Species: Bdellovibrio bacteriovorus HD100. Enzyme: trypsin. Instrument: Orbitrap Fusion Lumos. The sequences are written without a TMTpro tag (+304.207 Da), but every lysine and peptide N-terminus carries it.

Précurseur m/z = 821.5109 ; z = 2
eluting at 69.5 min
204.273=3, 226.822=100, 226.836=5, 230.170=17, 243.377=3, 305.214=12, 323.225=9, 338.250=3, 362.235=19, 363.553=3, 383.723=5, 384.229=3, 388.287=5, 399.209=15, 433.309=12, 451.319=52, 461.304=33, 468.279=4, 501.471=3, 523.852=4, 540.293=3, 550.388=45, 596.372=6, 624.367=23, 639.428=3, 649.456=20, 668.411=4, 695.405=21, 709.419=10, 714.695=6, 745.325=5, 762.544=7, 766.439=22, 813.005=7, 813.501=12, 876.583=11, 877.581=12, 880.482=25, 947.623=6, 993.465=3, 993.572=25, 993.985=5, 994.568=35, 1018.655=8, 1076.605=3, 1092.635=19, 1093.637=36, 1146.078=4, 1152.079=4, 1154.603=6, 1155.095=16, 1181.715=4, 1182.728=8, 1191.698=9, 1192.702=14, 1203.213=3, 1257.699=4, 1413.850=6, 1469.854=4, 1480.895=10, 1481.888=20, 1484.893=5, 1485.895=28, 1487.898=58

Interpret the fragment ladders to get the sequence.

Converting the precursor at m/z 821.5109 (2+) to neutral mass gives 1641.007 Da.

Here is the y series, read from the C-terminus and starting from water plus a proton (19.018):
y1 451.319: +432.301 = K(+304.21)
y2 550.388: +99.069 = V
y3 649.456: +99.068 = V
y4 762.544: +113.088 = L/I
y5 876.583: +114.039 = N
y6 947.623: +71.040 = A
y7 1018.655: +71.032 = A
y8 1181.715: +163.060 = Y
Mass difference, last y ion to MH+: 460.30 = a gap that could be R, or G + V, after taking off the terminal +304.21

b series read N-terminus first; origin at a proton (1.007):
b1 362.235: +361.228 = G with the terminal +304.21
b2 461.304: +99.069 = V
b3 624.367: +163.063 = Y
b4 695.405: +71.038 = A
b5 766.439: +71.034 = A
b6 880.482: +114.043 = N
b7 993.572: +113.090 = L/I
b8 1092.635: +99.063 = V
b9 1191.698: +99.063 = V
Last b -> MH+ - H2O (whole peptide): 432.31 = K(+304.21)

Matched peptide: GVYAANLVVK. Calculated mass: 1641.011 Da. The masses do not tell L from I, so that choice is not read from the ladders.

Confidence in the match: 0.99
Fragment annotation: 451.319 is y(1), 550.388 is y(2), 649.456 is y(3), 762.544 is y(4), 876.583 is y(5), 947.623 is y(6), 1018.655 is y(7), 1181.715 is y(8), 362.235 is b(1), 461.304 is b(2), 624.367 is b(3), 695.405 is b(4), 766.439 is b(5), 880.482 is b(6), 993.572 is b(7), 1092.635 is b(8), 1191.698 is b(9), 433.309 is a(2), 596.372 is a(3), 813.005 is precursor-NH3++, 305.214 is whole tag, 813.501 is precursor-NH3++ M+1, 877.581 is y(5) M+1